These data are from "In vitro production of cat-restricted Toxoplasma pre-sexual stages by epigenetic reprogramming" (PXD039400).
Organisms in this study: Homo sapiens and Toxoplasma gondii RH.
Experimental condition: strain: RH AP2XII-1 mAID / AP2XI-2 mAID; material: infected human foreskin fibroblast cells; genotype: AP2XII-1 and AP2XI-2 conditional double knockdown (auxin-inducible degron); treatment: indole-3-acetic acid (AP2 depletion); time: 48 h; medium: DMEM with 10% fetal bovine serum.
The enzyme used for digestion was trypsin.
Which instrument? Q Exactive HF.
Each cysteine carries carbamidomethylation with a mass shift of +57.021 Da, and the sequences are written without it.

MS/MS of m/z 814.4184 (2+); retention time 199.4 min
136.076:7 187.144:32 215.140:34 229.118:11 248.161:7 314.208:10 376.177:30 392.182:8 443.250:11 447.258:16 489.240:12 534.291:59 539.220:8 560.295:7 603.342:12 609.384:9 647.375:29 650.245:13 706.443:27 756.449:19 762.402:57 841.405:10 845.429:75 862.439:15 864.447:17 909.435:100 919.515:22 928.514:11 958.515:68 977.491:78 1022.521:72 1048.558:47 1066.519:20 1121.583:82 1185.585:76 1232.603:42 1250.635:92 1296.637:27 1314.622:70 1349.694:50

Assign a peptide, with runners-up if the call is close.
TLVEYIM(+15.99)DISAQTK (very high)

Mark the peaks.
| m/z | ion |
|---|---|
| 909.435 | y8 |
| 1250.635 | y11-CH4SO |
| 1121.583 | y10-CH4SO |
| 1185.585 | y10 |
| 1022.521 | y9 |
| 1314.622 | y11 |
| 534.291 | y5 |
| 762.402 | y7 |
| 1349.694 | y12-CH4SO |
| 215.140 | b2 |
| 187.144 | a2 |
| 647.375 | y6 |
| 447.258 | y4 |
| 489.240 | internal IM(+15.99)DI |
| 443.250 | b4 |
| 229.118 | internal VE |
| 314.208 | b3 |
| 392.182 | internal VEY |
| 539.220 | internal YIM(+15.99)D |
| 248.161 | y2 |
| 136.076 | Y immonium |

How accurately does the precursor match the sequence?
Using the theoretical m/z of 814.4160, one obtains an error of +2.9 ppm.

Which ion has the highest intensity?
The peak at m/z 909.435 is the ion y8, which here means the last 8 residues (MDISAQTK), charge 1+.

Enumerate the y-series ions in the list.
y2, y4, y5, y6, y7, y8, y9, y10 and y11.

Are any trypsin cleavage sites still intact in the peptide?
Count: 0.